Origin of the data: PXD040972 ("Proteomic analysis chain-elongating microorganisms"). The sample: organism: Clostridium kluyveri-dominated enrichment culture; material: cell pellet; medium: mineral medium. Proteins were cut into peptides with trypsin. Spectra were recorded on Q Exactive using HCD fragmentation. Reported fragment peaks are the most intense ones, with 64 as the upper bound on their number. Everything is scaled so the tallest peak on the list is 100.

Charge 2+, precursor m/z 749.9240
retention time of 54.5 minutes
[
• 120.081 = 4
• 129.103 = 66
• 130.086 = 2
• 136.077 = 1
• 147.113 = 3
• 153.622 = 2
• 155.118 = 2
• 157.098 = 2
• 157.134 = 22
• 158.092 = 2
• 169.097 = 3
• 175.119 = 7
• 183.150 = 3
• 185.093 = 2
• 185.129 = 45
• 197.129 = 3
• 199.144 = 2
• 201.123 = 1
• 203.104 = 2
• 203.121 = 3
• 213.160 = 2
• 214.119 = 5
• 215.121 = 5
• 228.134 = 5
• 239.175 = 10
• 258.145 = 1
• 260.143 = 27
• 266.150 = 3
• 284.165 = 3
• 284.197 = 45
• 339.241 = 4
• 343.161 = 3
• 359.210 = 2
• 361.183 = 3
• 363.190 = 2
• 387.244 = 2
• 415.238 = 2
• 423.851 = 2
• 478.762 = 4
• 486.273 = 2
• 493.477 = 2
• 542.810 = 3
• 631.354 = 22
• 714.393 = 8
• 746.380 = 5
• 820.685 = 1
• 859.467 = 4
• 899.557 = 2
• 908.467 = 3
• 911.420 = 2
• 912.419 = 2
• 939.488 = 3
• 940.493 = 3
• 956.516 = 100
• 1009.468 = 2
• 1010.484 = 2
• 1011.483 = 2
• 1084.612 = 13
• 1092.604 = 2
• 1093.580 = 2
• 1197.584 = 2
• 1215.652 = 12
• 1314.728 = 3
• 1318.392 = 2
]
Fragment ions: 175.119 -> y1 +R | 631.354 -> y5 | 746.380 -> y6 +D | 859.467 -> y7 +I | 956.516 -> y8 +P | 478.762 -> y8²⁺ | 1084.612 -> y9 +K | 542.810 -> y9²⁺ | 1215.652 -> y10 +M | 1314.728 -> y11 +V | 185.129 -> b2 +AL | 284.197 -> b3 +V | 415.238 -> b4 +M | 158.092 -> y1-NH3 | 939.488 -> y8-NH3 | 157.134 -> a2 | 387.244 -> a4 | 213.160 -> internal LV | 228.134 -> internal LN | 260.143 -> internal MK | 339.241 -> internal KPI | 359.210 -> internal VMK | 940.493 -> y8-NH3 iso1
Best hit: ALVMKPIDTQLNR, 99%
Modified residues: none
Precursor mass error: -0.2 ppm
Explained intensity: 66%
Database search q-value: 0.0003
Measured neutral mass: 1497.833 Da